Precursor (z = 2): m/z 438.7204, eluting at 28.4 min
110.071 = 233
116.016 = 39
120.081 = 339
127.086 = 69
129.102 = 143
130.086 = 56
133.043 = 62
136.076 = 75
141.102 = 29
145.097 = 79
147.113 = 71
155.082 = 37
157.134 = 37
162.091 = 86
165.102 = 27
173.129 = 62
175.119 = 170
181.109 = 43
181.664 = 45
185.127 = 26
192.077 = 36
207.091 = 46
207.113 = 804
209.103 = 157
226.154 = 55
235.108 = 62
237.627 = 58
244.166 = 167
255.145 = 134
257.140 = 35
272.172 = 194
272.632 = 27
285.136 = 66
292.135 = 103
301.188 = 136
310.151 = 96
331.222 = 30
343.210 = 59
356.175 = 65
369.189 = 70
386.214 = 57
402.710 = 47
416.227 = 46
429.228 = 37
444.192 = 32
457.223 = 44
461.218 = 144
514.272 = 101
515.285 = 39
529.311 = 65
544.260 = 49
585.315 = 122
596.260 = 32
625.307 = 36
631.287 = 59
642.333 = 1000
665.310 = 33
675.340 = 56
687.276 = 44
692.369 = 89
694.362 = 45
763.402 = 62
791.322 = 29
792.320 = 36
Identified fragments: 175.12 -> y1 +R; 272.17 -> y2 +P; 386.21 -> y3 +N; 514.27 -> y4 +Q; 585.32 -> y5 +A; 642.33 -> y6 +G; 235.11 -> b2 +SF; 255.15 -> y2-NH3; 369.19 -> y3-NH3; 625.31 -> y6-NH3; 207.11 -> a2; 120.08 -> imm. F
Interpretation: SFGAQNPR 0.99
Mods: none
Mass error: +1.5 ppm
Explained intensity: 48%
From protein: Delta(24)-sterol reductase (Rv3719, O69686)
Taxon: Mycobacterium tuberculosis
Order taken from the database: S1-F2
Probable co-eluting peptide: TAHFC[Carbamidomethyl]SM[Oxidation]C[Carbamidomethyl]GPK [z=3] - 147.11 -> y1; 244.17 -> y2; 301.19 -> y3; 310.15 -> b3; 457.22 -> b4; 461.22 -> y4

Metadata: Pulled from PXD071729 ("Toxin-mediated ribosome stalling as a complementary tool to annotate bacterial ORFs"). Source species: Mycobacterium tuberculosis H37Rv. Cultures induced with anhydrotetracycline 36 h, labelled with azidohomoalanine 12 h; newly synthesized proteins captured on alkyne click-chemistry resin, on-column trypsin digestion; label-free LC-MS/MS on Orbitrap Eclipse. The protease used was trypsin. The experiment used Orbitrap Eclipse as its mass spectrometer.